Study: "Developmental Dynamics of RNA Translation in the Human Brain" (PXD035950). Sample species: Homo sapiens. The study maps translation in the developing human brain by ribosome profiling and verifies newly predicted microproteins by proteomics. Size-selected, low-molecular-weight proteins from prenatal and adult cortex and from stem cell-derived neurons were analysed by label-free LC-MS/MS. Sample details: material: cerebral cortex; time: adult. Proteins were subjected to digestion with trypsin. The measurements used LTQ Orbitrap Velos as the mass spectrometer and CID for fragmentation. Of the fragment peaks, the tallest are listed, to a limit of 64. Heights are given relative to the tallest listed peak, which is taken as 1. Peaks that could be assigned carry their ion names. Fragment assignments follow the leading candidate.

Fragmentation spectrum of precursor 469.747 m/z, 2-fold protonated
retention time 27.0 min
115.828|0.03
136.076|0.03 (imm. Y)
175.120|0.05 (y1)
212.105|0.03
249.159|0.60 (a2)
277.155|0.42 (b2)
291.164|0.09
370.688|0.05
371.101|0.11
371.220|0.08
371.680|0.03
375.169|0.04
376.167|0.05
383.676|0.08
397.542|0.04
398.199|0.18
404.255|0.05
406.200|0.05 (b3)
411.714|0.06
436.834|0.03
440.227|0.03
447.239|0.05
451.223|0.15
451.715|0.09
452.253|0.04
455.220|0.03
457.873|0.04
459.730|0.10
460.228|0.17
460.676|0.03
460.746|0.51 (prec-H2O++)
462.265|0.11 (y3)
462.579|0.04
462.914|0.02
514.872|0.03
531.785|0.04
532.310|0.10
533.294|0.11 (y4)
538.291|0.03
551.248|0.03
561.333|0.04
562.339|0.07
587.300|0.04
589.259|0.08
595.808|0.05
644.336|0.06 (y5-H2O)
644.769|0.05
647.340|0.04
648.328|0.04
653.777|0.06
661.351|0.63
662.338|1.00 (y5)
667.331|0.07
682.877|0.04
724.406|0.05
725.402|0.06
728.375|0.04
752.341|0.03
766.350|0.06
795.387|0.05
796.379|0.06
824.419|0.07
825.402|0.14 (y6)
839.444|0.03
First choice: IYEAMRR 90%
PTMs: none
Calculated mass: 937.4804 Da
Explained intensity: 46%
Cleavages seen: 5 of 6
From protein: Plectin (PLEC, Q15149)
Observed mass: 937.479 Da
Specificity: one end was not made by the enzyme
Residues the ladder does not order: M5-R6